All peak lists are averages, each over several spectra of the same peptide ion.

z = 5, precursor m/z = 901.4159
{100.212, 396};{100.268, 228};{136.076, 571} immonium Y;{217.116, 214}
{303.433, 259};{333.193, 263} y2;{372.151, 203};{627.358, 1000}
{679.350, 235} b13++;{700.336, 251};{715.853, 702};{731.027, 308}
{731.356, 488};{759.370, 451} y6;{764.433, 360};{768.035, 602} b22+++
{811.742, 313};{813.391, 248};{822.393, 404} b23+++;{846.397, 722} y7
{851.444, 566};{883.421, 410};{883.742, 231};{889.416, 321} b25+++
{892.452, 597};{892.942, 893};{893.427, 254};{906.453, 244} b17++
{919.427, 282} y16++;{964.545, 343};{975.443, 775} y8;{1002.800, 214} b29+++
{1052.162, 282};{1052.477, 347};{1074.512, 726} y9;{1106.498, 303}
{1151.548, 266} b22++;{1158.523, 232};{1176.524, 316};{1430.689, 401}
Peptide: RGEESILIGHAGHPEVEGTM(+15.99)GQYSNPEGGM(+15.99)YLVESPDDVWK
Conf.: 0.90
Modified residues: oxidation on M20 and oxidation on M30 | Explained intensity: 37% | Backbone bonds with an ion: 11 of 40 | Protein match: 4-hydroxy-3-methylbut-2-enyl diphosphate reductase (ispH, P62623) | Protein's organism: Escherichia coli | Order taken from the database: R1-H13, P14-E17, G18-Q22, S24-N25, P26-G29, M30-L32, P36-V39, W40-K41

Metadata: In terms of species, the sample is from Escherichia coli. Method used for fragmentation: HCD.